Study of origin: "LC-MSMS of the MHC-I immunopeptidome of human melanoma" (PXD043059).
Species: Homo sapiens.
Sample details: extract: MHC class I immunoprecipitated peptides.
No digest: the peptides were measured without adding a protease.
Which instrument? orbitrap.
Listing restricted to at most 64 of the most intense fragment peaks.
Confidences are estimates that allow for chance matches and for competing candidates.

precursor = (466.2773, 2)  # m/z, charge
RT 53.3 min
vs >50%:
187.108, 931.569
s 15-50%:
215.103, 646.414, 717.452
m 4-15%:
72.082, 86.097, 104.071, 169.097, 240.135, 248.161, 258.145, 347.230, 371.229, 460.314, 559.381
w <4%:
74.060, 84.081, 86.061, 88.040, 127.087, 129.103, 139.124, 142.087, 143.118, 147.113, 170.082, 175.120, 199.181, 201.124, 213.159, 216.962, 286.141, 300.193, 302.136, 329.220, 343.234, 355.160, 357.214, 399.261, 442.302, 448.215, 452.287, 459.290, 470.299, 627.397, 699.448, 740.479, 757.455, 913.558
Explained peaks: 147.11 [y1 +K] | 248.16 [y2 +T] | 347.23 [y3 +V] | 460.31 [y4 +I] | 559.38 [y5 +V] | 646.41 [y6 +S] | 717.45 [y7 +A] | 215.10 [b2 +DV] | 286.14 [b3 +A] | 129.10 [y1-18] | 329.22 [y3-18] | 442.30 [y4-18] | 699.45 [y7-18] | 355.16 [b4-18] | 88.04 [a1] | 187.11 [a2] | 258.15 [a3] | 201.12 [int VT] | 213.16 [int VI] | 300.19 [int SVI] | 357.21 [int VASV] | 371.23 [int ASVI] | 399.26 [int SVIV] | 72.08 [imm(V)] | 74.06 [imm(T)] | 84.08 [imm(K-17)] | 86.10 [imm(L/I)]
Possible identities:
  DVASVIVTK (confidence 0.99)
Modifications: none
Precursor error: +1.6 ppm
Intensity explained: 72%
Protein: Signal recognition particle subunit SRP54 (SRP54, P61011)
Position in protein: 241-249
Organism: Homo sapiens
Order taken from the database: D1-V2